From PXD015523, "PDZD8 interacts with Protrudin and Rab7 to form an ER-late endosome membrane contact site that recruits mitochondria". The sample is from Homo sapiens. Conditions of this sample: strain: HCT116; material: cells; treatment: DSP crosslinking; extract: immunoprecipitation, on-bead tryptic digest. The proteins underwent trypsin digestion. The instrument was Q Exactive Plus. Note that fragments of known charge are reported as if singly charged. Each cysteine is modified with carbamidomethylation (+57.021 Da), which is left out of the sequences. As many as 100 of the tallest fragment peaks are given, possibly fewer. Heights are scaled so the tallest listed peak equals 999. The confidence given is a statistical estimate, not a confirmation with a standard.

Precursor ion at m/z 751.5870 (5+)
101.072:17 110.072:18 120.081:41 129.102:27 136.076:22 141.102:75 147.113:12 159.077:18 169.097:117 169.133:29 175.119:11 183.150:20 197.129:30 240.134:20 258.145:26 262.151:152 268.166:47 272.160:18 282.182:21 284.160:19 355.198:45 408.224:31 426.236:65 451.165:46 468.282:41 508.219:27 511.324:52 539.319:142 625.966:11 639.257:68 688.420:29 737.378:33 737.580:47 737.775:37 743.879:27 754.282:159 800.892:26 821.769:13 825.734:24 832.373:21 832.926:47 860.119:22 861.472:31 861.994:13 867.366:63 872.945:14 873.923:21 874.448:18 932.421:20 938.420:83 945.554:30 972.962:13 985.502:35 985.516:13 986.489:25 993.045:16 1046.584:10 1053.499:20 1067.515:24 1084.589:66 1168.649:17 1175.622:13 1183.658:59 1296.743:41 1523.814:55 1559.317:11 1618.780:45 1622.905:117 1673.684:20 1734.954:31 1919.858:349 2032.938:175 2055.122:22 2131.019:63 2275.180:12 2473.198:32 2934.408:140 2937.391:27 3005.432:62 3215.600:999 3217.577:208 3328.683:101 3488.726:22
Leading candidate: APVSALPLAPNHLGGGAVVLGAESHASKDVAIDMMDSR
Posterior probability: 0.99
Modifications: none
Formula: C161H265N47O52S2
Calculated monoisotopic mass: 3752.8978 Da
Error: +0.2 ppm
Share of listed intensity explained: 69%
Bond coverage: 19 of 37
Protein match: Syntaxin-5 (STX5, Q13190)
Organism: Homo sapiens
Stretches of unproven order: P7-A9, P10-H12, G14-V18, G21-E23, S24-A31, M35-D36
Annotated peaks:
- imm H, 110.07
- a_2, 141.10
- int(SA), 159.08
- b_2, 169.10
- int(PV-CO), 169.13
- y_1, 175.12
- int(PV), 197.13
- int(VSA-H2O), 240.13
- int(VSA), 258.15
- y_2, 262.15
- b_3, 268.17
- int(SAL), 272.16
- int(ALP), 282.18
- int(PVS), 284.16
- b_4, 355.20
- b_5-H2O, 408.22
- b_5, 426.24
- int(PVSAL), 468.28
- y_4, 508.22
- a_6, 511.32
- b_6, 539.32
- y_5, 639.26
- y_37(5+), 737.38
- y_37(5+) iso1, 737.58
- y_37(5+) iso2, 737.78
- y_6, 754.28
- y_7, 867.37
- b_23(2+), 1046.58
- b_12, 1168.65
- b_18, 1622.91
- y_18, 1919.86
- y_19, 2032.94
- y_25, 2473.20
- y_29, 2934.41
- y_32, 3215.60
- y_33, 3328.68